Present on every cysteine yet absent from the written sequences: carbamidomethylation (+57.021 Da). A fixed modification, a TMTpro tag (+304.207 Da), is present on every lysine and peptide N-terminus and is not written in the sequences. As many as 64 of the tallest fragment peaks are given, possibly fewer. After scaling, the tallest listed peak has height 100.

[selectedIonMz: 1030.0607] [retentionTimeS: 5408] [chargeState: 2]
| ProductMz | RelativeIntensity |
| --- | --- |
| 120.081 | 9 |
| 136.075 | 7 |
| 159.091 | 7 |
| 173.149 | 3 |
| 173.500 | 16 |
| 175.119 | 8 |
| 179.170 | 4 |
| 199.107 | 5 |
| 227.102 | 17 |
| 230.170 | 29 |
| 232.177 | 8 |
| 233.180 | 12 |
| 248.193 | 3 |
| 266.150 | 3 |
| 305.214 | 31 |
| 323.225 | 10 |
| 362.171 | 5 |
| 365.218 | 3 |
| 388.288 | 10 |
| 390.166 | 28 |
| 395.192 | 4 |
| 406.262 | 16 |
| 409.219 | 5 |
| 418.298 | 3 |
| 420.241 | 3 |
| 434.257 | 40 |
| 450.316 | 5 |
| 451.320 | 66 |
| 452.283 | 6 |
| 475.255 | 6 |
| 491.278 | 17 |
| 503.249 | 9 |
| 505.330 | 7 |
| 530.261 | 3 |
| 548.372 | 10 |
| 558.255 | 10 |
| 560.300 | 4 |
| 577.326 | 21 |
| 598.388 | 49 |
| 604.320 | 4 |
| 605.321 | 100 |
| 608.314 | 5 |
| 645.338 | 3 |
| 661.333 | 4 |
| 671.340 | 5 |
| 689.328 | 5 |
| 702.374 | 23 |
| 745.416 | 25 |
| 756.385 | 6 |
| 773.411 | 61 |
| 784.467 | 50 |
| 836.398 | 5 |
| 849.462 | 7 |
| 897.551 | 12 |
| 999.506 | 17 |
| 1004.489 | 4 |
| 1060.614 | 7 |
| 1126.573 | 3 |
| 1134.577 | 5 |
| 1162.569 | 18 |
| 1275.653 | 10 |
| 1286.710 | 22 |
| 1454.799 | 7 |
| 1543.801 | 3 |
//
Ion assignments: y1 at 451.320, y2 at 598.388, y3 at 784.467, y4 at 897.551, y5 at 1060.614, y7 at 1286.710, y9 at 1454.799, b1 at 434.257, b2 at 491.278, b3 at 605.321, b4 at 702.374, b5 at 773.411, b7 at 999.506, b8 at 1162.569, b9 at 1275.653, b5-NH3 at 756.385, a1 at 406.262, a3 at 577.326, a5 at 745.416, a8 at 1134.577, int PE-CO at 199.107, int PE at 227.102, int PAP at 266.150, int PEY at 390.166, int PAPE at 395.192, int PEYI at 503.249, int PAPEY at 558.255, int PAPEYI at 671.340, int PEYIW at 689.328, int PEYIWF at 836.398, immonium F at 120.081, immonium Y at 136.075, immonium W at 159.091, tag ion at 305.214
First choice: EGNPAPEYIWFK
Probability correct: 99%
Chemical formula: C86[13C]14H145N17[15N]4O25; Error: -0.2 ppm; Intensity explained: 78%; Backbone bonds with an ion: 10 of 11; Order not shown by the fragments: P6-E7

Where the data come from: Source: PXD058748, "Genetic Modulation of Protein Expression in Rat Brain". organism=Rattus norvegicus. Recorded for this sample: material: whole brain. The proteins had been digested by trypsin. MS instrument: Orbitrap Fusion | fragmentation: HCD.